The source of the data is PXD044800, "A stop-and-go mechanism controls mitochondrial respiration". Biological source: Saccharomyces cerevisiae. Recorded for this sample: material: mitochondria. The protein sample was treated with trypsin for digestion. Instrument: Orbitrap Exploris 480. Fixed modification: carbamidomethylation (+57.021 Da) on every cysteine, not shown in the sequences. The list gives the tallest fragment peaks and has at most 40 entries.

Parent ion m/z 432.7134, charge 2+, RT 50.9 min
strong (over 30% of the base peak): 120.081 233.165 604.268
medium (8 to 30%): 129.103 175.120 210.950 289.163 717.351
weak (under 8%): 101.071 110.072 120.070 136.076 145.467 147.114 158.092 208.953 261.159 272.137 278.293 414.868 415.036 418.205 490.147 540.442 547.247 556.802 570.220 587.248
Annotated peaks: y1 +R at 175.12, y2 +N at 289.16, y3 +E at 418.21, y4 +E at 547.25, y5 +G at 604.27, y6 +L at 717.35, b2 +FL at 261.16, y1-NH3 at 158.09, y2-NH3 at 272.14, y5-NH3 at 587.25, a2 at 233.17, imm F at 120.08
Best candidate: FLGEENR 99%
Modified residues: none | Elemental formula: C37H57N11O13 | Precursor error: -1.7 ppm | From protein: Cytochrome b-c1 complex subunit 2, mitochondrial (QCR2, P07257) | Order not shown by the fragments: none